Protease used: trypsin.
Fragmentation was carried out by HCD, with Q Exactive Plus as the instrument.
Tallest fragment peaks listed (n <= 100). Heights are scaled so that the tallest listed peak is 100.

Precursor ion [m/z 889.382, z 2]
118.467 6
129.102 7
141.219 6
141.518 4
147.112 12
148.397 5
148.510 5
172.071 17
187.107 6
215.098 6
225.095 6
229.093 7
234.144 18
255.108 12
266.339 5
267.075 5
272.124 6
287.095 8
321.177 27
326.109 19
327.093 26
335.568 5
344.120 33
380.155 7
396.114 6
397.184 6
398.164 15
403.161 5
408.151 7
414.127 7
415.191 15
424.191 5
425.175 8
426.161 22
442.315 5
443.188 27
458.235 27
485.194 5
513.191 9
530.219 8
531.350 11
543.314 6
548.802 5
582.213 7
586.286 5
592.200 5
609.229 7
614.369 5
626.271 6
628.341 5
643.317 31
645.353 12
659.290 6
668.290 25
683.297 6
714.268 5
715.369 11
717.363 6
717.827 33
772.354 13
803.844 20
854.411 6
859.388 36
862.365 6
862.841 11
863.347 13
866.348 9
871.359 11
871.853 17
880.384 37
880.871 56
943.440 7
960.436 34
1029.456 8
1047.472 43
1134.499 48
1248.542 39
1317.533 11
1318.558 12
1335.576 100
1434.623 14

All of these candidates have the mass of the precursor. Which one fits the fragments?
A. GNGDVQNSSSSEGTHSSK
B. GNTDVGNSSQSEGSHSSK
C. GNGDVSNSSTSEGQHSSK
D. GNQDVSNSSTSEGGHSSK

Option: C; peptide: GNGDVSNSSTSEGQHSSK. b and y ion matches: 13 for A, 6 for B, 21 for C and 6 for D.

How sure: firm, 99%
Identified fragments:
147.112 → y(1)
234.144 → y(2)
321.177 → y(3)
458.235 → y(4)
586.286 → y(5)
643.317 → y(6)
772.354 → y(7)
859.388 → y(8)
960.436 → y(9)
1047.472 → y(10)
1134.499 → y(11)
1248.542 → y(12)
1335.576 → y(13)
668.290 → y(13)++
717.827 → y(14)++
803.844 → y(16)++
172.071 → b(2)
229.093 → b(3)
344.120 → b(4)
443.188 → b(5)
530.219 → b(6)
129.102 → y(1)-H2O
1029.456 → y(10)-H2O
1318.558 → y(13)-NH3
659.290 → y(13)-H2O++
326.109 → b(4)-H2O
327.093 → b(4)-NH3
425.175 → b(5)-H2O
426.161 → b(5)-NH3
513.191 → b(6)-NH3
714.268 → b(8)-NH3
415.191 → a(5)
880.384 → p-H2O++
880.871 → p-NH3++
187.107 → internal VS
272.124 → internal GDV
287.095 → internal NGD